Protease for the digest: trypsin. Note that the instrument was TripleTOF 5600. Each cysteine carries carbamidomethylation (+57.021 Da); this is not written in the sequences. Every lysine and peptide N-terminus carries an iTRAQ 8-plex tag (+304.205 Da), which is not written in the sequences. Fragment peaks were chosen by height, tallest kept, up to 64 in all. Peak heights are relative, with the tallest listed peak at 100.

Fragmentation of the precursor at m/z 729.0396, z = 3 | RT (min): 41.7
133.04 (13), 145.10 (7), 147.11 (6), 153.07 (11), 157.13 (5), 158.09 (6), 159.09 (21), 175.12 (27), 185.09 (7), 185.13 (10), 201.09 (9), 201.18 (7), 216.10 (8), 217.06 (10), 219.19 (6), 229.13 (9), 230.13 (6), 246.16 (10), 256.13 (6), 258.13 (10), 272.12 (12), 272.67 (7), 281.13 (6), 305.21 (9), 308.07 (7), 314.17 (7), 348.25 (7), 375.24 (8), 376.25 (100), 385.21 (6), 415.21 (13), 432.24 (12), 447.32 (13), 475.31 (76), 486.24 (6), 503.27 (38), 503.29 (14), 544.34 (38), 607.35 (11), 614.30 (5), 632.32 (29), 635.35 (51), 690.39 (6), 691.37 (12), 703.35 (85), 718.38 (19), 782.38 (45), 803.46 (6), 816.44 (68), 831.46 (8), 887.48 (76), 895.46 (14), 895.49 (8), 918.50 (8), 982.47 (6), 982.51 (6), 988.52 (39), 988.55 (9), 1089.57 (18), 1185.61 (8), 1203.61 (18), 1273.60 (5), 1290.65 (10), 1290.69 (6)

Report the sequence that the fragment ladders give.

The precursor at m/z 729.0396, charge 3+, has a neutral mass of 2184.097 Da.

y-ion series, C-terminus onward, starting at 19.018 (water plus a proton):
y1 175.12: +156.10 = R
y2 246.16: +71.04 = A
y3 432.24: +186.08 = W
y4 503.27: +71.03 = A
y5 632.32: +129.05 = E
y6 703.35: +71.03 = A
y7 816.44: +113.09 = L/I
y8 887.48: +71.04 = A
y9 988.52: +101.04 = T
y10 1089.57: +101.05 = T
y11 1203.61: +114.04 = N
y12 1290.65: +87.04 = S
Going from the last y ion to the whole peptide (MH+): 894.45 = unidentified residues

b ions read from the N-terminal end; the starting point is a proton (1.007):
b1 376.25: +375.24 = A with the terminal +304.21
b2 475.31: +99.06 = V
b3 635.35: +160.04 = C(+57.02)
b4 782.38: +147.03 = M(+15.99)
b5 895.46: +113.08 = L/I
b6 982.51: +87.05 = S

The peptide that matches is AVCM[Oxidation]LSNTTAIAEAWAR, with a calculated mass of 2184.097 Da. The ladders do not distinguish L from I.

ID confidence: 0.99
Ion assignments:
* 376.25 = b1+
* 703.35 = y6+
* 887.48 = y8+
* 475.31 = b2+
* 816.44 = y7+
* 635.35 = b3+
* 782.38 = b4+
* 988.52 = y9+
* 503.27 = y4+
* 632.32 = y5+
* 175.12 = y1+
* 159.09 = immonium W
* 718.38 = b4-CH4SO+
* 1089.57 = y10+
* 1203.61 = y11+
* 895.46 = b5+
* 415.21 = y3-NH3+
* 133.04 = immonium C(cam)
* 447.32 = a2+
* 432.24 = y3+
* 272.12 = internal AEA
* 607.35 = a3+
* 185.13 = internal AI
* 1290.65 = y12+
* 246.16 = y2+
* 258.13 = internal AW
* 229.13 = y2-NH3+
* 201.09 = internal AE
* 918.50 = b6-CH4SO+
* 216.10 = internal NT
* 1185.61 = y11-H2O+
* 308.07 = internal CM[Oxidation]
* 314.17 = internal IAE
* 348.25 = a1+
* 982.51 = b6+
* 230.13 = internal AW-CO
* 385.21 = internal AIAE
* 486.24 = y4-NH3+
* 158.09 = y1-NH3+
* 614.30 = y5-H2O+
* 1273.60 = y12-NH3+
* 157.13 = internal AI-CO